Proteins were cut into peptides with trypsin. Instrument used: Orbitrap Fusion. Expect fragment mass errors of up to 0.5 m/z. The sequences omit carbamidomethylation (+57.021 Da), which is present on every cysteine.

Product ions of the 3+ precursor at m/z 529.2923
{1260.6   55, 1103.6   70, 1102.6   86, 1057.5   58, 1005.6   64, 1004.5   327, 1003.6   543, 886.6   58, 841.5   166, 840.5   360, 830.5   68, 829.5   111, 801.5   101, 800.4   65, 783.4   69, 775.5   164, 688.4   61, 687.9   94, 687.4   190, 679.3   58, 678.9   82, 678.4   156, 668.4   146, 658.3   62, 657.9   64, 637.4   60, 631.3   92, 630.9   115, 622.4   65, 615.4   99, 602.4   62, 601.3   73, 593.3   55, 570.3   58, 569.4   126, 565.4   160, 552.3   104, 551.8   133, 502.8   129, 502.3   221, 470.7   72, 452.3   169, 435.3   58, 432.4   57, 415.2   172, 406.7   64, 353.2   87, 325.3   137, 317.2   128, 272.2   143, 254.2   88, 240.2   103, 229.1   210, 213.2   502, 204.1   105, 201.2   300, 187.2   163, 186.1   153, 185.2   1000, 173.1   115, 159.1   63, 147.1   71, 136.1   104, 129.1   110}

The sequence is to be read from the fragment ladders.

Precursor neutral mass is 1584.855 Da (m/z 529.2923, charge state 3+).

Starting from water plus a proton (19.018), the y series reads from the C-terminus:
y1 147.1: +128.1 = K/Q
y2 204.1: +57.0 = G
y3 317.2: +113.1 = L/I
y4 432.4: +115.2 = D
y5 569.4: +137.0 = H
y6 668.4: +99.0 = V
y7 783.4: +115.0 = D
y8 840.5: +57.1 = G
y9 1003.6: +163.1 = Y
y10 1102.6: +99.0 = V
y12 1260.6: +158.0 = possibly A + S, or G + T (order not shown)
The whole peptide (MH+) lies 325.3 above the last y ion, matching an unread stretch

These steps get as far as <325.3><158.0>VYGDVHDLG(K/Q), leaving the gaps open. Mass does not tell L from I, so L stands for either.

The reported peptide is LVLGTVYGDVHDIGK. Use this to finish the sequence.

LVL weighs 325.237, for the gap of 325.3.
GT weighs 158.069, for the gap of 158.0.
Its calculated mass is 1584.851 Da, and the precursor gives 1584.855.

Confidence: secure
Peak annotations: y1-H2O at 129.1 | Y immonium at 136.1 | y1 at 147.1 | y3^2 at 159.1 | a2 at 185.2 | y2-NH3 at 187.2 | y2 at 204.1 | b2 at 213.2 | y3 at 317.2 | y4 at 432.4 | y9^2 at 502.3 | y10^2 at 551.8 | b6-H2O at 565.4 | y5 at 569.4 | y5+i at 570.3 | y11-H2O^2 at 593.3 | y12^2 at 630.9 | y6 at 668.4 | y13-H2O^2 at 678.4 | y13^2 at 687.4 | y7 at 783.4 | y8 at 840.5 | y8+i at 841.5 | y9 at 1003.6 | y9+i at 1004.5 | y10 at 1102.6 | y10+i at 1103.6 | y12 at 1260.6